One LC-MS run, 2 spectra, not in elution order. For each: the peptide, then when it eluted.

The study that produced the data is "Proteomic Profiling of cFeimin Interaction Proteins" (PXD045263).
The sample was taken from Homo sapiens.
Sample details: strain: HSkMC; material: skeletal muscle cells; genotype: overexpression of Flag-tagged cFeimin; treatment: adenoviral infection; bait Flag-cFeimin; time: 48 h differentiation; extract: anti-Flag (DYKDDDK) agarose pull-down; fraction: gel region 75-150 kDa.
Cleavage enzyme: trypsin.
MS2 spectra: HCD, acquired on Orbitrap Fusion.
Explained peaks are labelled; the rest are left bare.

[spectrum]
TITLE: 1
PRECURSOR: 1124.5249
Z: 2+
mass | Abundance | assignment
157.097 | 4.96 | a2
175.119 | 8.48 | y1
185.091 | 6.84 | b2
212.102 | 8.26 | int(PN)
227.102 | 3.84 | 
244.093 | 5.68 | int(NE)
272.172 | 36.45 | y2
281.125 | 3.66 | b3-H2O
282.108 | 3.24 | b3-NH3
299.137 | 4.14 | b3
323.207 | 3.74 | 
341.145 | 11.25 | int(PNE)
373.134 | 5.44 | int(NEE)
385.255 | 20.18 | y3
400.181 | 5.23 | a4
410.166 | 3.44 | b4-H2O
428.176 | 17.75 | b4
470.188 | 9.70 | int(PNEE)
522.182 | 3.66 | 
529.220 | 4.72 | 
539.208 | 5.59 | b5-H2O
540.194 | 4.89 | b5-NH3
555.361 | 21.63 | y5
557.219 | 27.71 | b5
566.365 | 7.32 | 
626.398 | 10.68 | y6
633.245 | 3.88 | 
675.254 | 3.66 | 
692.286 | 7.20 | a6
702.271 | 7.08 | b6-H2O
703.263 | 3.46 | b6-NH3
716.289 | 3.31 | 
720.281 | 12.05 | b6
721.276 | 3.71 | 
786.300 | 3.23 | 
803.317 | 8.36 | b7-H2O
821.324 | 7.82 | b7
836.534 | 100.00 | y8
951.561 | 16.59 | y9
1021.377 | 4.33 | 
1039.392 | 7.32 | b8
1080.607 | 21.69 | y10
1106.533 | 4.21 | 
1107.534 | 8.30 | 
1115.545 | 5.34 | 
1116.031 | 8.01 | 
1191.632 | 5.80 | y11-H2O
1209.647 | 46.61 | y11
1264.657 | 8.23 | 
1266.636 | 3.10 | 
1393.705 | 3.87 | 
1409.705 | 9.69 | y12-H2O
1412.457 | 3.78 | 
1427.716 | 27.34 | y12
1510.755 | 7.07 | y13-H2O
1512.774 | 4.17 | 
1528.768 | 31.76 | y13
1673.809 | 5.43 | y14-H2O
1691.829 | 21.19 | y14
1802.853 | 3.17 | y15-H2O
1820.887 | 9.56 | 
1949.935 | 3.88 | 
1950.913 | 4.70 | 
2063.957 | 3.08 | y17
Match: SPNEEYTW(diox)EEDPLAGIIPR (prob. 90%)
Elution time: 46.0 minutes

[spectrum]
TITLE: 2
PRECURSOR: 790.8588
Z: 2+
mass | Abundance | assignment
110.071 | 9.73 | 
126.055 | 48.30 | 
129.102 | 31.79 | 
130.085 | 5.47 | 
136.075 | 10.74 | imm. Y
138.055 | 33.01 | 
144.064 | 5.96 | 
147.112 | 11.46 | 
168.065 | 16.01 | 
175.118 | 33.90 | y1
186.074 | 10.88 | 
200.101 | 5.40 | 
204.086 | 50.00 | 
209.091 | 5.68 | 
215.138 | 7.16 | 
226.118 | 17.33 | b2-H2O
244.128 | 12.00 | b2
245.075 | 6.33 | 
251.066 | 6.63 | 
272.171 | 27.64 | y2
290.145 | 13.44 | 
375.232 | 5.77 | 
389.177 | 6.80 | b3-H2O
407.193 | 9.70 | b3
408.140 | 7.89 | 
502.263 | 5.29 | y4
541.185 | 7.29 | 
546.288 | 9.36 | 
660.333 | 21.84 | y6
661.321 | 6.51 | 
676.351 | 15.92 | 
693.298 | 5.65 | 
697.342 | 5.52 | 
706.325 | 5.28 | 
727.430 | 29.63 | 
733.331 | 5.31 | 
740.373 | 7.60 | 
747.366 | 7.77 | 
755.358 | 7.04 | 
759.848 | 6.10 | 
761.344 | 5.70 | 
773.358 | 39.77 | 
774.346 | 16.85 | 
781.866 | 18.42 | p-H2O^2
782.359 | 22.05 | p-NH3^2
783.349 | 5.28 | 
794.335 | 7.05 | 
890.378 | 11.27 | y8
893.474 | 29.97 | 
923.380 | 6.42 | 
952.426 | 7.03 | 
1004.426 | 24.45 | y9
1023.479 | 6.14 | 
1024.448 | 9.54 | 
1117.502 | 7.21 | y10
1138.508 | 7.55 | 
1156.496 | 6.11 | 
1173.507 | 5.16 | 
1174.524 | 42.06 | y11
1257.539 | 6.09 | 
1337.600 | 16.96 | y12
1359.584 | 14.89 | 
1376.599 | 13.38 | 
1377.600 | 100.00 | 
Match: DKYGINDN(deam)GTTEPR (prob. 95%)
Elution time: 33.7 minutes